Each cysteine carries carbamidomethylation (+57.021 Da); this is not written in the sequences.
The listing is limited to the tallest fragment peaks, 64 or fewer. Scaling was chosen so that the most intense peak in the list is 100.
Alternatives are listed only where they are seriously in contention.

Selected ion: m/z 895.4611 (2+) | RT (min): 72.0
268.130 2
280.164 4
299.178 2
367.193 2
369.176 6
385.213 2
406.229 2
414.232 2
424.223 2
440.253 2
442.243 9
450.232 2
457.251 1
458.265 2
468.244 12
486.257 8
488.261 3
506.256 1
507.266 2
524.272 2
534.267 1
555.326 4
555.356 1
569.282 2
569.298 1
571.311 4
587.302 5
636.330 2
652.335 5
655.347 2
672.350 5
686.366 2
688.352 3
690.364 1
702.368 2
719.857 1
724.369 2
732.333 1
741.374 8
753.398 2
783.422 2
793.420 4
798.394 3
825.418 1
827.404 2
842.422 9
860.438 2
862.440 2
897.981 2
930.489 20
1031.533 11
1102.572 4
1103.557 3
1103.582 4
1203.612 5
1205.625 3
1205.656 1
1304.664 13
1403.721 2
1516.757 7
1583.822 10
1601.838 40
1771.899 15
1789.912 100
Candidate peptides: {"TSPTVTTATPFMIHTGK": "firm"}
PTMs: none
Molecular formula: C79H128N20O25S
Error: -0.2 ppm
Intensity explained: 74%
Organism: Flavobacterium johnsoniae
Observed mass: 1788.908 Da
Cleavage: one end was not made by the enzyme
Ion assignments: 442.243 [y4], 555.326 [y5], 686.366 [y6], 930.489 [y8], 1031.533 [y9], 1102.572 [y10], 1203.612 [y11], 1304.664 [y12], 702.368 [y13(2+)], 1601.838 [y15], 486.257 [b5], 587.302 [b6], 688.352 [b7], 860.438 [b9], 507.266 [y9-H2O(2+)], 1583.822 [y15-H2O], 268.130 [b3-H2O], 369.176 [b4-H2O], 468.244 [b5-H2O], 569.298 [b6-H2O], 741.374 [b8-H2O], 842.422 [b9-H2O], 1789.912 [precursor], 571.311 [internal PTVTTA], 1103.582 [y10 M+1]

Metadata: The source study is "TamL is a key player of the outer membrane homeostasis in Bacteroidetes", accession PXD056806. Sample source (organism): Flavobacterium johnsoniae. Sample details: medium: CYE medium. For digestion, trypsin was used. Spectra from timsTOF Pro.